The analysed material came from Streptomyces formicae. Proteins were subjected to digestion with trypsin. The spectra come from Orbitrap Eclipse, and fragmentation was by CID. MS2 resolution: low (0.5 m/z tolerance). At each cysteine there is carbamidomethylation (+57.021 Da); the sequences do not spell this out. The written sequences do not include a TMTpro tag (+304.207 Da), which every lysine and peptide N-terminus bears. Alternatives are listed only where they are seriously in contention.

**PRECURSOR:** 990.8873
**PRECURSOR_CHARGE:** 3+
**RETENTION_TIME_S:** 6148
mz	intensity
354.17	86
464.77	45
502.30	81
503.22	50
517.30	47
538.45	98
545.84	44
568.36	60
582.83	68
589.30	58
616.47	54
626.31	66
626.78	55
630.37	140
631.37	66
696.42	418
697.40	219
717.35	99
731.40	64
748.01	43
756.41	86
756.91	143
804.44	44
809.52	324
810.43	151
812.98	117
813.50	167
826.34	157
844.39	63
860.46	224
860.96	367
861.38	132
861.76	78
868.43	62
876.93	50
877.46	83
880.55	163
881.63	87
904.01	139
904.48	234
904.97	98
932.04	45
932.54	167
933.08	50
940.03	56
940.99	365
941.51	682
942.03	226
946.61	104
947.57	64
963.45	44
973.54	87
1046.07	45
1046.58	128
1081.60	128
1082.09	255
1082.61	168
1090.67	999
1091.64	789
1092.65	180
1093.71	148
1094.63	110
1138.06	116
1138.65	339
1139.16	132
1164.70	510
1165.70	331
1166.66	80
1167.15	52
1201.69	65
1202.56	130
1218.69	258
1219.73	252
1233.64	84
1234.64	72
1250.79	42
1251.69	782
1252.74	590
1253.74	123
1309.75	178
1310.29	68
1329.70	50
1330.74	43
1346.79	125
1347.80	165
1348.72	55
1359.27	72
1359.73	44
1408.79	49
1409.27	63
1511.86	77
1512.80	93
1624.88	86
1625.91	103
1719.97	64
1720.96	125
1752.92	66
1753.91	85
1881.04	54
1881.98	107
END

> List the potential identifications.
- LVVDNTFASPYLQQPLALGADVVVH [0.90]

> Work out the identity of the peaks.
y11 at 1090.67, y11+i at 1091.64, b9 at 1251.69, b9+i at 1252.74, b8 at 1164.70, y7 at 696.42, y16²⁺ at 860.96, b14²⁺ at 940.99, b8+i at 1165.70, y8 at 809.52, y12 at 1218.69, y17²⁺ at 904.48, y7+i at 697.40, y9 at 880.55, y8+i at 810.43, b20²⁺ at 1202.56, b17²⁺ at 1081.60, y13 at 1346.79, b12²⁺ at 812.98, b18²⁺ at 1138.06, b6 at 946.61, b12+i at 1625.91, y9+i at 881.63, y3 at 354.17, b11²⁺ at 756.41, b12 at 1624.88, b13+i at 1753.91, b9-H2O at 1233.64, b13²⁺ at 877.46, b11 at 1511.86, b13 at 1752.92, y12-NH3 at 1201.69, b6+i at 947.57, y16 at 1719.97, b4 at 731.40, y5 at 568.36, b3 at 616.47, b14 at 1881.04, b2 at 517.30, b14-H2O²⁺ at 932.04, b16²⁺ at 1046.07, y11²⁺ at 545.84, b21-H2O²⁺ at 1250.79

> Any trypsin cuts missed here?
Missed cleavages: none.